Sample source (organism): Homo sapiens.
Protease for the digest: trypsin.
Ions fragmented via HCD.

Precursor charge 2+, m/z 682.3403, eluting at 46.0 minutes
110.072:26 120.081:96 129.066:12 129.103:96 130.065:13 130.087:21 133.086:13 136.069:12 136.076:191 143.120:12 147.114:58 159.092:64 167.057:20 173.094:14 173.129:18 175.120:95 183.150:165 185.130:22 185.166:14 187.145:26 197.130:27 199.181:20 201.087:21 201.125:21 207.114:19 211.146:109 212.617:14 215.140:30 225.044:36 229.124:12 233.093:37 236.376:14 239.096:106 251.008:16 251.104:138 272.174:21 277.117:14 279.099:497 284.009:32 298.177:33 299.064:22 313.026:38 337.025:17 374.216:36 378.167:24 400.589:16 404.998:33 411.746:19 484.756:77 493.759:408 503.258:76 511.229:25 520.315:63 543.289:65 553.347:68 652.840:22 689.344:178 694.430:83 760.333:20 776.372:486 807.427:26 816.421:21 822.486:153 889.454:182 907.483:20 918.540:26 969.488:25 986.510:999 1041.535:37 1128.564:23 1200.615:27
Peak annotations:
y(1) +R: 175.120
y(3) +QA: 374.216
y(4) +E: 503.258
y(5) +W: 689.344
y(6) +S: 776.372
y(7) +L: 889.454
y(8) +P: 986.510
y(8)(2+): 493.759
y(9)(2+) +V: 543.289
y(10) +D: 1200.615
b(2) +YD: 279.099
b(3) +V: 378.167
y(8)-NH3: 969.488
y(8)-H2O(2+): 484.756
a(2): 251.104
int(LS-CO): 173.129
int(PL-CO): 183.150
int(VP): 197.130
int(LS): 201.125
int(PL): 211.146
int(PLS): 298.177
imm Y: 136.076
imm W: 159.092
Match: YDVPLSWEQAR
ID confidence: 0.99
Other candidates: none in contention
Monoisotopic mass: 1362.6568 Da
Explained intensity: 71%
From protein: Germinal-center associated nuclear protein (MCM3AP, O60318)
Protein positions: 1786-1796
Observed mass: 1362.666 Da